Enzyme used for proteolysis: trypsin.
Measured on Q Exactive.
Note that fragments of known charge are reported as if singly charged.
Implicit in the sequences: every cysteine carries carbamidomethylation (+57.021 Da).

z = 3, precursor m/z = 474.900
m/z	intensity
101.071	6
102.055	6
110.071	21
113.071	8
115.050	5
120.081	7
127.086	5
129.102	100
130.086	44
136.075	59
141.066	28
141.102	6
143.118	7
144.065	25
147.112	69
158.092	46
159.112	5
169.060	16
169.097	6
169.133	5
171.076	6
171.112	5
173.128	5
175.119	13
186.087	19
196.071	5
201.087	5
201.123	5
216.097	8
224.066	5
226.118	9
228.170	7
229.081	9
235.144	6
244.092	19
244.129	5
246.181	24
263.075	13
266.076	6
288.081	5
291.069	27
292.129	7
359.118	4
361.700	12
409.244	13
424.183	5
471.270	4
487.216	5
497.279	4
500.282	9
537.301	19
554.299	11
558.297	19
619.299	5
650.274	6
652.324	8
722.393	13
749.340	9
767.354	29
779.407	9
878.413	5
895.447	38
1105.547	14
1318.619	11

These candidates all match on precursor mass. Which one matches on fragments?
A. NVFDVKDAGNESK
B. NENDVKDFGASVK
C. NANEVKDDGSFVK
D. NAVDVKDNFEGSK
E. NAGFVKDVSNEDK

Answer: C

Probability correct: 0.99
Explained peaks:
129.102 y(1)-H2O
147.112 y(1)
158.092 a(2)
130.086 y(1)-NH3
895.447 y(8)
767.354 y(7)
246.181 y(2)
186.087 b(2)
537.301 y(5)
169.060 b(2)-NH3
1105.547 y(10)-H2O
749.340 y(7)-H2O
652.324 y(6)
228.170 y(2)-H2O
120.081 immonium F
292.129 int GSF
102.055 immonium E
878.413 y(8)-NH3
288.081 int DDG
619.299 y(11)++